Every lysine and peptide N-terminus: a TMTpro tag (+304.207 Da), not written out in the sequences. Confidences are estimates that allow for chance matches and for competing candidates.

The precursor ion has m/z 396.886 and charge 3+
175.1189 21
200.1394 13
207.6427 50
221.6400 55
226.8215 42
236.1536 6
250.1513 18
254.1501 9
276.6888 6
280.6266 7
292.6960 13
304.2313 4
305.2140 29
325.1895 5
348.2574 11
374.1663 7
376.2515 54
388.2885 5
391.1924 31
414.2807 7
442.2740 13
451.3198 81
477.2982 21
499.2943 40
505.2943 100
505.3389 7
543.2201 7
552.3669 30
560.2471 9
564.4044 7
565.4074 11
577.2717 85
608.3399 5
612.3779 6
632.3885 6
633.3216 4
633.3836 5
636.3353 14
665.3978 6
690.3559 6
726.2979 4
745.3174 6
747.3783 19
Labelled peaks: y1 175.1189, y3 391.1924, y4 577.2717, y5 690.3559, y6 747.3783, b1 442.2740, b1++ 221.6400, b2 499.2943, b2++ 250.1513, b3 612.3779, y3-NH3 374.1663, y4-NH3 560.2471, y4-NH3++ 280.6266, a1 414.2807, cleaved tag 305.2140
Assignment: HGIWSER [0.99]
Mods: only the fixed ones
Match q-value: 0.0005
Order not shown by the fragments: S5-E6

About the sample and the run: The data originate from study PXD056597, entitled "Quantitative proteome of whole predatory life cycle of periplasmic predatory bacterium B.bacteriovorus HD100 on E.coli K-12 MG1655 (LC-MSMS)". The sample is from Bdellovibrio bacteriovorus HD100. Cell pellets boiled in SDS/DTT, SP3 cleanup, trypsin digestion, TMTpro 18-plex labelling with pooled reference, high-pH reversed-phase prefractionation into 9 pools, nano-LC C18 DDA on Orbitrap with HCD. Sample conditions: strain: HD100 and K-12 MG1655; material: cell pellet; genotype: wild type; medium: Ca/HEPES buffer. The digestion used trypsin. The mass spectrometer used for acquisition was Orbitrap Fusion Lumos.